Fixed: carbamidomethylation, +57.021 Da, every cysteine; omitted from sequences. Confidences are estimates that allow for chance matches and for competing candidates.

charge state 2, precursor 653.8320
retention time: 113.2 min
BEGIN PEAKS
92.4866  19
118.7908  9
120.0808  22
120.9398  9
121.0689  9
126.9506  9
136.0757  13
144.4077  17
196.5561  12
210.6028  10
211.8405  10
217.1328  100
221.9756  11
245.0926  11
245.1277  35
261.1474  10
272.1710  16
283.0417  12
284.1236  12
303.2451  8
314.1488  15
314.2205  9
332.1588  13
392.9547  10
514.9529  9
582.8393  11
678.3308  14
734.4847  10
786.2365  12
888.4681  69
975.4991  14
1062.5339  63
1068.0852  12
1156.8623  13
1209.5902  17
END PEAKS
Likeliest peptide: PFSSPLGYWPR
Reliability: 0.99
Formula: C64H87N15O15; Monoisotopic mass: 1305.6506 Da; Error: -0.9 ppm; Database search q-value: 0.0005; Species: Sparus aurata; Order taken from the database: P5-L6, G7-W9, P10-R11
Peak annotations:
BEGIN PEAKS
92.4866  19 "n/a"
118.7908  9 "n/a"
120.0808  22 "imm F"
120.9398  9 "n/a"
121.0689  9 "n/a"
126.9506  9 "n/a"
136.0757  13 "imm Y"
144.4077  17 "n/a"
196.5561  12 "n/a"
210.6028  10 "n/a"
211.8405  10 "n/a"
217.1328  100 "a2"
221.9756  11 "n/a"
245.0926  11 "n/a"
245.1277  35 "b2"
261.1474  10 "n/a"
272.1710  16 "y2"
283.0417  12 "n/a"
284.1236  12 "n/a"
303.2451  8 "n/a"
314.1488  15 "b3-H2O"
314.2205  9 "n/a"
332.1588  13 "b3"
392.9547  10 "n/a"
514.9529  9 "n/a"
582.8393  11 "n/a"
678.3308  14 "y5"
734.4847  10 "n/a"
786.2365  12 "n/a"
888.4681  69 "y7"
975.4991  14 "y8"
1062.5339  63 "y9"
1068.0852  12 "n/a"
1156.8623  13 "n/a"
1209.5902  17 "y10"
END PEAKS

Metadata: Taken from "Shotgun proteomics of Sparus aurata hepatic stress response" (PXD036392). Organism: Sparus aurata. Sample details: material: liver; trial: overcrowding; time: 54 days. The digest was prepared with trypsin. Data were collected on Q Exactive.